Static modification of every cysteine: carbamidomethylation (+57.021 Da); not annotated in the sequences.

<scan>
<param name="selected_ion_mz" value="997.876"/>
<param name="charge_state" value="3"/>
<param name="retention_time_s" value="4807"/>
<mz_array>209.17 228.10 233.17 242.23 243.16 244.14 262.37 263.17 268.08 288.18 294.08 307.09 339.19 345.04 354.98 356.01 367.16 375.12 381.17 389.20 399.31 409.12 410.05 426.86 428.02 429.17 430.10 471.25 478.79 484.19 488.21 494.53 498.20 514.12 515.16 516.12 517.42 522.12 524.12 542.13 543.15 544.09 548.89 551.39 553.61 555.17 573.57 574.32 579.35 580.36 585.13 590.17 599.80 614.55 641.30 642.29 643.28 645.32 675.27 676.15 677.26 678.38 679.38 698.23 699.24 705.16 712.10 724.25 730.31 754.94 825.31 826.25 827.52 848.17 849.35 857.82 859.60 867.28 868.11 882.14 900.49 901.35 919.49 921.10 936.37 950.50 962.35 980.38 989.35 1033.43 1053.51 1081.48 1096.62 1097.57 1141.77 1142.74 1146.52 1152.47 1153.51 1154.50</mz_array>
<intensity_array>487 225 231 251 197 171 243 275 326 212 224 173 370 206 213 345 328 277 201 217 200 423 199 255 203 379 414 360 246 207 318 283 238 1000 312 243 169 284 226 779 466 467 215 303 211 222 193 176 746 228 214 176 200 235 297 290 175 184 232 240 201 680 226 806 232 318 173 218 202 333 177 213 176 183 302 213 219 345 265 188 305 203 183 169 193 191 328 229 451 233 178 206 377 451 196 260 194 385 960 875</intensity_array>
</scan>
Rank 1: [-17.0265]-QSIPLGVIAGFADATGGGGWGPVTTPILLSR (probable)
Modifications: cyclisation to pyroglutamate on the N-terminus; Bond coverage: 11 of 30; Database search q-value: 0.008; Source protein: Probable membrane transporter protein YtnM (ytnM, O34430); Stretches of unproven order: Q1-P4, I8-G10, F11-W20, P22-V23, P26-I27, L29-R31
Peak assignments: 294.08 is b3-H2O+ | 375.12 is y3+ | 409.12 is b4+ | 488.21 is y4+ | 522.12 is b5+ | 579.35 is b6+ | 580.36 is b6+ iso1 | 678.38 is b7+ | 679.38 is b7+ iso1 | 698.23 is y6+ | 699.24 is y6+ iso1 | 900.49 is y8+ | 901.35 is y8+ iso1 | 919.49 is b10+ | 1096.62 is y10+ | 1153.51 is y11+ | 1154.50 is y11+ iso1

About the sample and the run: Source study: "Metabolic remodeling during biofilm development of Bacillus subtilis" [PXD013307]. Sample species: Bacillus subtilis subsp. subtilis NCIB 3610 = ATCC 6051 = DSM 10. Recorded for this sample: strain: NCIB 3610; material: pellicle biofilm cells; time: 32 h. Protease: trypsin. The spectra were recorded with HCD fragmentation. Fragments were measured at unit resolution, so match them within 0.5 m/z.